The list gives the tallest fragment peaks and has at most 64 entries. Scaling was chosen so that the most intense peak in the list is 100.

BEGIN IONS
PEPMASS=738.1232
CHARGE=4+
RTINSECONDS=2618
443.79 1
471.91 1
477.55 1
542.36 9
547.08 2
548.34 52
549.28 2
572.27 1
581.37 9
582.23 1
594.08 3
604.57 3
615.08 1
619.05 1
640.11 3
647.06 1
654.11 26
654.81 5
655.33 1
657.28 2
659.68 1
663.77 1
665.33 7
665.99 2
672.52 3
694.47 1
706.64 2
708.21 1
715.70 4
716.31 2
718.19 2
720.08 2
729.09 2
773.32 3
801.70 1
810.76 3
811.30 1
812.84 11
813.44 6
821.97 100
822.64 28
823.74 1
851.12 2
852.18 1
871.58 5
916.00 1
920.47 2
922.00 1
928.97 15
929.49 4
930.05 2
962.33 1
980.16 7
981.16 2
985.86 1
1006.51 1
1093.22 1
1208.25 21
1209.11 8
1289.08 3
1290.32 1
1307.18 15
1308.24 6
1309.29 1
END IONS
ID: VSYDEAADELDVPDTPIIPIIHGDGIGK
Probability correct: 90%
Could also be: none in contention
Mods: none | Chemical formula: C131H205N31O46 | Calculated monoisotopic mass: 2948.4655 Da | Precursor mass error: -0.6 ppm | Share of listed intensity explained: 73% | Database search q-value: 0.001 | Organism: Halobacterium salinarum | Measured neutral mass: 2948.464 Da | Residues whose order the peaks leave open: V1-E5, A6-D8, P16-K28
Fragment ions: {"y(14)++": 715.70, "y(15)++": 773.32, "y(16)++": 821.97, "y(16)+++": 548.34, "y(17)++": 871.58, "y(17)+++": 581.37, "y(18)++": 928.97, "y(19)+++": 657.28, "b(5)": 594.08, "b(8)": 851.12, "b(9)": 980.16, "b(11)": 1208.25, "b(12)": 1307.18, "b(12)++": 654.11, "b(15)++": 810.76, "y(16)-H2O++": 812.84, "y(16)-H2O+++": 542.36, "b(8) isotope": 852.18, "b(9) isotope": 981.16, "b(11) isotope": 1209.11, "b(12) isotope": 1308.24}

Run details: The study covers Halobacterium salinarum and Homo sapiens. Sample details: strain: NRC-1; material: gas vesicle-depleted cell lysate; medium: complex Halobacterium medium with trace metals (CM+). Proteolysis was carried out with trypsin. Instrument: LTQ Orbitrap (fragmentation by CID). MS2 resolution: low (0.5 m/z tolerance).